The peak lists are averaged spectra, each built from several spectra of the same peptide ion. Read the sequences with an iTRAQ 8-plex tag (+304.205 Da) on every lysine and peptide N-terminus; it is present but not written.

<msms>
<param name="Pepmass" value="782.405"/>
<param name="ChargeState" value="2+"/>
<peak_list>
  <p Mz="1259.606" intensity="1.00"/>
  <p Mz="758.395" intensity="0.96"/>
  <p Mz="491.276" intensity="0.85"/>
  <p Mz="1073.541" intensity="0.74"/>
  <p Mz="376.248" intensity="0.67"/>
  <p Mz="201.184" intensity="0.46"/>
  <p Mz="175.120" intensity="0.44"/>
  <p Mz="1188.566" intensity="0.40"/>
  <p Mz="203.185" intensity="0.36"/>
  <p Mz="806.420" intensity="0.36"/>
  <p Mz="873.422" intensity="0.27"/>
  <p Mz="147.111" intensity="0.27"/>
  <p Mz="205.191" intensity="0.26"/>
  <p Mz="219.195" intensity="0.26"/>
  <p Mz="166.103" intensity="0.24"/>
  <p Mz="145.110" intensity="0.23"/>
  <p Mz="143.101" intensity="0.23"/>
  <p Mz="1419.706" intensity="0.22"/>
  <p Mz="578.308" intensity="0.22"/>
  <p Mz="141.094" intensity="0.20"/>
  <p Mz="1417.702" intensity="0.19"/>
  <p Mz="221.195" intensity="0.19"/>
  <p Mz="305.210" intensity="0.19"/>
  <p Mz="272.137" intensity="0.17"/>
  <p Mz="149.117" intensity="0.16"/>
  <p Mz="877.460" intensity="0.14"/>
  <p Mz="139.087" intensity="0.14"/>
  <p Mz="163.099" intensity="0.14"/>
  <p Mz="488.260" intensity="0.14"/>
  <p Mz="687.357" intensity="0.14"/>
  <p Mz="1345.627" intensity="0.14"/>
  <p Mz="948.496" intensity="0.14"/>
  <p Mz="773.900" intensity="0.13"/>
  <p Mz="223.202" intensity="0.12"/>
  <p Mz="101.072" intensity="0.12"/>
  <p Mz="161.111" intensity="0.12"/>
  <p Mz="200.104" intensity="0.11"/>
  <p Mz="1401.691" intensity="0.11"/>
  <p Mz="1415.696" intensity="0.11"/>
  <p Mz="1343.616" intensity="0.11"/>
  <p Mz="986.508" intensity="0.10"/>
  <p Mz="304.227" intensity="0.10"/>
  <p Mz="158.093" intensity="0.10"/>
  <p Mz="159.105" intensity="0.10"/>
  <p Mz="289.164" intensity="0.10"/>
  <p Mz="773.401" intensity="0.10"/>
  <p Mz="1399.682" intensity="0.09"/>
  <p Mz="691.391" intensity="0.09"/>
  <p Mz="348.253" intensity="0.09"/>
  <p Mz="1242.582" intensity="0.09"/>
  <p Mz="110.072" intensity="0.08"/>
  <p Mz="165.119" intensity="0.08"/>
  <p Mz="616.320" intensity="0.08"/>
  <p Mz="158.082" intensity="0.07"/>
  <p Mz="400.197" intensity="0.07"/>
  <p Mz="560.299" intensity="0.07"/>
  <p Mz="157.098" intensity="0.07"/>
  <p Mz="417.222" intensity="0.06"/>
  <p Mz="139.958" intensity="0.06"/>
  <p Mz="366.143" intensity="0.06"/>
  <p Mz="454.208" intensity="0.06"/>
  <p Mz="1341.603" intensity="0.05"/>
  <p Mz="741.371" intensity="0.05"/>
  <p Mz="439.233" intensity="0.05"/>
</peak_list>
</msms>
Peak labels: 175.120 y1; 289.164 y2; 417.222 y3; 488.260 y4; 616.320 y5; 687.357 y6; 758.395 y7; 873.422 y8; 986.508 y9; 1073.541 y10; 1188.566 y11; 376.248 b1; 491.276 b2; 578.308 b3; 691.391 b4; 806.420 b5; 877.460 b6; 948.496 b7; 158.093 y1-NH3; 272.137 y2-NH3; 400.197 y3-NH3; 741.371 y7-NH3; 560.299 b3-H2O; 348.253 a1; 773.401 precursor-H2O 2+; 773.900 precursor-NH3 2+; 200.104 internal AQ; 101.072 imm(Q); 305.210 tag ion
Candidate: ADSIDAAQAQNR
Reliability: confident
Modified residues: only the fixed ones
Calculated mass: 1562.7956 Da
Explained intensity: 53%
Bond coverage: 11 of 11
From protein: Uncharacterized protein YhcN (yhcN, P64614)
Protein positions: 23-34
Species: Escherichia coli

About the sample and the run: The sample was obtained from Escherichia coli. Fragment ions were generated by HCD.